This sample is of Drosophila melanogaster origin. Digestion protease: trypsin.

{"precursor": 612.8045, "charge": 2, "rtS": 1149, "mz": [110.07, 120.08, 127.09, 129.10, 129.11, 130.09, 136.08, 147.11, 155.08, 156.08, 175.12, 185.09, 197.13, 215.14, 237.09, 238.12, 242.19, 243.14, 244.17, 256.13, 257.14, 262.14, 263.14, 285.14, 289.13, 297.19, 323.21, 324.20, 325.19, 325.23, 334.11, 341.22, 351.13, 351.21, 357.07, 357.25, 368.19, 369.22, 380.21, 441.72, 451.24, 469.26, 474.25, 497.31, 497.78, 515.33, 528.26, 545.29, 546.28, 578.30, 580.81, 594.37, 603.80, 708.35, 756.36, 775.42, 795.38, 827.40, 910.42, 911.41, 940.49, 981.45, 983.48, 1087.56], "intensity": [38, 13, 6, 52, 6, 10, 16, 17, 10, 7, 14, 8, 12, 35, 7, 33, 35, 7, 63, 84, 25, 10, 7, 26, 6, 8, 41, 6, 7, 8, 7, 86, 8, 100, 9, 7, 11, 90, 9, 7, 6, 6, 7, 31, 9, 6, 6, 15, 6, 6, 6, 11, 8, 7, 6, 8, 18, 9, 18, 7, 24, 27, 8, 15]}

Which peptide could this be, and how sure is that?
HFLAHEVEDK (confident, 99%)

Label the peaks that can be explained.
110.07 immonium H; 120.08 immonium F; 129.10 y1-18; 130.09 y1-17; 147.11 y1; 257.14 a2; 262.14 y2; 285.14 b2; 368.19 b6^2; 380.21 b3-18; 469.26 b4; 603.80 precursor-18^2; 756.36 y6; 827.40 y7; 940.49 y8; 1087.56 y9

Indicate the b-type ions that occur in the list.
b2, b4 and b6.

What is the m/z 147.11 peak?
That peak, m/z 147.11, is y1: the last residue (K), charge 1+.